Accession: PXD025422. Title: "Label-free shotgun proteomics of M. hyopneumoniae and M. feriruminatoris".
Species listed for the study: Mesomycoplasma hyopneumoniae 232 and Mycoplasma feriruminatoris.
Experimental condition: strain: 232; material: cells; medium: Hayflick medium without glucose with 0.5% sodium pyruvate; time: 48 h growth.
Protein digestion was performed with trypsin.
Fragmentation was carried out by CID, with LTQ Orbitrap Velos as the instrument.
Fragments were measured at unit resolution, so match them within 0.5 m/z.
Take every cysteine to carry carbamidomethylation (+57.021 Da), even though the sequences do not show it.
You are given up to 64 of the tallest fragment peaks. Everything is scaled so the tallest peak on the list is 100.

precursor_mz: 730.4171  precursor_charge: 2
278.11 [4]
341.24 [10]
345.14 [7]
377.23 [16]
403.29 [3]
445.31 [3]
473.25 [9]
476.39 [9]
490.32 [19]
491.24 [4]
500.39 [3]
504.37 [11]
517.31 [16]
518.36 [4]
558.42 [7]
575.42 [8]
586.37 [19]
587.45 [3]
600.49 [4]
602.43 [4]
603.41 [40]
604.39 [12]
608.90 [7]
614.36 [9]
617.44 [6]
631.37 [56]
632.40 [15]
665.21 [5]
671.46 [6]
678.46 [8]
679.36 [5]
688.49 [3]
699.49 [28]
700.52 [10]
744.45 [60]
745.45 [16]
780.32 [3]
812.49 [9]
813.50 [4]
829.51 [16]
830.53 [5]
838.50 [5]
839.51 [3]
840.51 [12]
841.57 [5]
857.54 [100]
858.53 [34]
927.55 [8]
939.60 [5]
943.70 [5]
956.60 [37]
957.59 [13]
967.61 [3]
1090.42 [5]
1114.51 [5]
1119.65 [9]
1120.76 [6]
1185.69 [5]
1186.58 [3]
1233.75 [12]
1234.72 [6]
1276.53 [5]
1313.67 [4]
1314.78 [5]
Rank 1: LINYVIINNQQK (99%)
Modified residues: none; Elemental formula: C66H110N18O19; Calculated mass: 1458.8195 Da; Explained intensity: 81%; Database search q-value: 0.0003; Taxon: Mesomycoplasma hyopneumoniae
Interpreted peaks: 341.24 b3 | 403.29 y3 | 476.39 a4 | 500.39 y4-NH3 | 504.37 b4 | 517.31 y4 | 518.36 y4 isotope | 575.42 a5 | 586.37 b5-NH3 | 587.45 b5-NH3 isotope | 603.41 b5 | 604.39 b5 isotope | 614.36 y5-NH3 | 617.44 y10++ | 631.37 y5 | 632.40 y5 isotope | 688.49 a6 | 699.49 b6-NH3 | 700.52 b6-NH3 isotope | 744.45 y6 | 745.45 y6 isotope | 812.49 b7-NH3 | 813.50 b7-NH3 isotope | 829.51 b7 | 830.53 b7 isotope | 840.51 y7-NH3 | 841.57 y7-NH3 isotope | 857.54 y7 | 858.53 y7 isotope | 939.60 y8-NH3 | 943.70 b8 | 956.60 y8 | 957.59 y8 isotope | 1119.65 y9 | 1120.76 y9 isotope | 1185.69 b10 | 1186.58 b10 isotope | 1233.75 y10 | 1234.72 y10 isotope | 1313.67 b11